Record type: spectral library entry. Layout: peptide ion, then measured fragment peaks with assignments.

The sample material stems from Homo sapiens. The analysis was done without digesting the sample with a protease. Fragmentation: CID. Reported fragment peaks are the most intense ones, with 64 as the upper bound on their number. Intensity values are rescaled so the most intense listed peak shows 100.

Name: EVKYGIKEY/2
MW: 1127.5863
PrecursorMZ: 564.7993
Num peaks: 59
179.810 1
204.206 1
217.134 1
227.929 1
236.873 1
247.106 1
289.823 1
293.113 5 y2-H2O
309.414 1
333.298 1
354.454 1
407.190 2
415.590 1
421.196 1
429.038 1
439.213 4 y3
449.571 1
450.739 4 y7^2
456.248 3
465.257 6 b8-H2O^2
465.706 1
470.639 2
474.218 6
483.270 4
483.759 3
487.259 2
500.279 7 y8^2
501.196 1
502.263 3 b4-H2O
504.242 4
520.267 2 b4
520.610 4
542.250 2
542.620 2
550.229 5
550.557 2
554.295 2
555.795 100 precursor-H2O^2
555.867 2
556.744 2
558.102 1
609.328 4 y5
614.262 1
625.277 5
666.232 1
672.368 3 b6-H2O
676.334 2
722.320 3
723.333 2
725.783 3
731.373 2
747.772 3
772.386 6 y6
780.405 2
780.902 2
800.466 1 b7-H2O
818.471 3 b7
900.473 3 y7
947.427 4
Est. probability: 99%

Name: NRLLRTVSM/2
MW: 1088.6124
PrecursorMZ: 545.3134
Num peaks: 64
145.787 2
201.119 6
206.226 2
219.180 2
229.116 3
232.972 2
237.090 7 y2
254.126 7 b2-NH3
258.784 2
266.261 2
271.151 5 b2
280.441 2
321.774 2
327.214 6 b5^2
332.962 2
336.219 3
346.713 2
355.229 2
355.724 4
367.209 3 b3-NH3
369.224 3 b6-NH3^2
375.505 2
377.737 3 b6^2
377.776 2
413.276 4
421.669 3
427.274 4 b7^2
430.173 12
430.675 49
434.719 2
443.316 3
452.535 2
460.279 6
462.275 3 b8-NH3^2
467.788 3
470.788 13 b8^2
471.284 13
479.793 100
488.283 3
488.752 4
497.320 4 b4
499.785 2
502.268 3
515.791 4
522.816 3
523.299 5
527.320 6
527.793 7
536.302 21 precursor-H2O^2
536.800 65 precursor-NH3^2
593.312 2 y5
636.392 5 b5-NH3
689.146 2
706.391 7 y6
712.386 2
737.438 5 b6-NH3
774.795 2
789.393 2
808.519 4
819.474 16 y7
836.508 13 b7-NH3
859.340 4
860.341 17
893.706 2
Est. probability: 99%

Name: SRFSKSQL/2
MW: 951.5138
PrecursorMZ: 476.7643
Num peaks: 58
124.013 3
140.141 3
151.783 3
171.075 3
195.112 6
216.097 14
225.772 3
227.113 7 b2-NH3
242.149 11 y2-H2O
243.135 3 y2-NH3
244.139 10 b2
258.145 3
306.314 4
329.178 10 y3-H2O
338.182 7 b6-H2O^2
347.189 9 y3
350.182 6
351.212 5
355.701 8
363.864 23
371.190 7
379.706 3
380.197 4
380.832 5
384.691 13
393.204 7
393.698 24
396.713 8
398.767 4
402.212 7 b7-H2O^2
402.704 23 b7-NH3^2
411.216 23 b7^2
416.815 6
418.233 5
420.222 100
432.232 24
435.550 4
445.250 4
445.746 5
450.245 5
453.763 15
454.256 27
457.096 8
458.754 7
459.245 16
460.230 6 b4-H2O
467.759 30 precursor-H2O^2
468.251 33 precursor-NH3^2
491.211 4
494.759 3
495.265 9
517.625 4
562.328 3 y5
606.335 54 b5
657.346 10
675.361 9 b6-H2O
693.368 14 b6
709.392 9 y6
Est. probability: 98%

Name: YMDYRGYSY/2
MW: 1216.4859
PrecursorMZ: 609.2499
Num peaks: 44
219.113 22
266.743 4
266.922 4
267.116 34 a2
269.114 23 y2
271.889 4
282.706 5
288.623 4
295.110 15 b2
298.347 4
299.715 6
320.710 4
329.961 4
332.332 5
355.279 5
410.136 11 b3
469.186 4
504.714 8
505.219 10
507.526 5
509.710 7 b8-H2O^2
511.182 4
518.713 9 b8^2
524.138 4
527.284 4
530.748 5
531.757 5
560.134 4
574.219 5
591.355 8
599.900 31
600.246 29 precursor-H2O^2
600.740 14 precursor-NH3^2
600.855 7
729.297 16 b5
765.859 5
773.273 7
808.364 20 y6
923.390 100 y7
949.386 41 b7
1036.418 21 b8
1050.885 5
1054.427 7 y8
1228.375 5
Est. probability: 99%

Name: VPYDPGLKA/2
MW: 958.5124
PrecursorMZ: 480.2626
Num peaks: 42
120.515 2
128.416 2
129.622 1
130.401 1
132.898 2
134.995 2
163.386 2
169.133 2 a2
196.027 1
197.129 4 b2
198.470 2
207.766 2
218.151 2 y2
229.750 2
238.872 2
268.167 4 int PGL
307.500 2
311.345 2
338.275 2
354.867 2
367.166 2
376.150 17 int PYD
376.846 2
396.264 5 int PGLK
397.780 2
402.197 2
426.224 3
430.729 100 y8^2
435.737 2 b8^2
447.227 4 a4
452.249 2
461.599 2
470.767 5
475.217 24 b4
485.307 14 y5
600.341 4 y6
742.378 12 b7
743.394 4
758.254 2
763.399 13 y7
827.468 3
860.456 6 y8
Est. probability: 99%

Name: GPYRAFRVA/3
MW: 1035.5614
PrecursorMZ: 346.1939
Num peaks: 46
101.057 1
127.087 7 a2
155.082 3 b2
162.955 1
166.207 1
176.107 2
209.118 1
236.244 1
237.627 3 b4^2
246.655 1 y4^2
261.161 4
263.177 3
267.987 4
273.144 2 b5^2
282.114 2
283.493 2
300.131 3 b3-H2O
306.644 2
322.518 3
327.188 39 y8^3
332.683 3
340.520 6 precursor-NH3^3
340.910 1
360.222 3 y6^2
362.801 1
411.788 1
424.734 2 b7^2
426.731 7
437.418 1
441.692 1
441.751 100 y7^2
454.774 1
474.264 3 b8^2
490.281 8 y8^2
492.298 2 y4
511.064 1
544.680 1
565.646 1
586.653 1
642.729 1
664.016 1
708.227 1
740.992 1
870.662 1
988.566 1
994.206 1
Est. probability: 99%